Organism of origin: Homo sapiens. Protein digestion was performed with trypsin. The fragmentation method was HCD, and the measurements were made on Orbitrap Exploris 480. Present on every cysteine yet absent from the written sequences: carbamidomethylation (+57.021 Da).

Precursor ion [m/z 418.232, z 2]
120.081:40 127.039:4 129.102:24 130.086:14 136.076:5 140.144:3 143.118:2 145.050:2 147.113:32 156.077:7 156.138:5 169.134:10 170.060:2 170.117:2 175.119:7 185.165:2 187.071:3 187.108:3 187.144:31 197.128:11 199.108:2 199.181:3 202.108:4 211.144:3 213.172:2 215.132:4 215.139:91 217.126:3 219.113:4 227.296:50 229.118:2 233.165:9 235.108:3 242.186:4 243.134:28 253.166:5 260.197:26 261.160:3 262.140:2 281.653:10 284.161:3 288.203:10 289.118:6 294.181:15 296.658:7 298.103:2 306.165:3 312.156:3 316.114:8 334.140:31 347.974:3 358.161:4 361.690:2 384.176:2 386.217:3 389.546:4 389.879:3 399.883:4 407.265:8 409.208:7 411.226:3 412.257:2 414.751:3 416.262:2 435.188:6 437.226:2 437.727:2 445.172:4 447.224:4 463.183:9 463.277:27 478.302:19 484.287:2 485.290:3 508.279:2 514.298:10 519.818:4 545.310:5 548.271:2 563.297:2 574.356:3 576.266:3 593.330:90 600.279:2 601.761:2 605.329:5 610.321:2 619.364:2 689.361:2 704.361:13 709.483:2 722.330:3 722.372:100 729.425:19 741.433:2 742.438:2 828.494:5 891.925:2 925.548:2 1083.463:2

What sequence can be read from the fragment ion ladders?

Precursor m/z = 418.232, charge = 2+, neutral mass = 834.449 Da.

For the y series, read from the C-terminus and start from water plus a proton (19.018):
y1 147.113: +128.095 = K
y2 260.197: +113.084 = L/I
y3 407.265: +147.068 = F
y4 478.302: +71.037 = A
y5 593.330: +115.028 = D
y6 722.372: +129.042 = E
From the last y ion to the intact peptide (MH+): 113.08 = L/I

b series, N-terminal end first, starting from the mass of a proton (1.007):
b2 243.134: +242.127 = a gap (could be E + L/I, or K + N, in either order)
b3 358.161: +115.027 = D
b5 576.266: +218.105 = a gap (could be A + F, in either order)
(MH+ - H2O) less the final b ion: 241.18 = a gap (could be K + L/I, in either order)

This spectrum was matched to LEDAFLK, which has a computed mass of 834.449 Da. These steps cannot tell L from I.

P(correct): 0.99
Marked peaks:
120.081  immonium F
129.102  y1-H2O
130.086  y1-NH3
147.113  y1
187.071  internal DA
215.139  a2
219.113  internal AF
233.165  internal FL-CO
242.186  y2-H2O
243.134  b2
260.197  y2
261.160  internal FL
298.103  internal EDA-H2O
316.114  internal EDA
334.140  internal DAF
358.161  b3
361.690  y6^2+
407.265  y3
447.224  internal DAFL
463.183  internal EDAF
478.302  y4
548.271  a5
576.266  b5
593.330  y5
704.361  y6-H2O
722.372  y6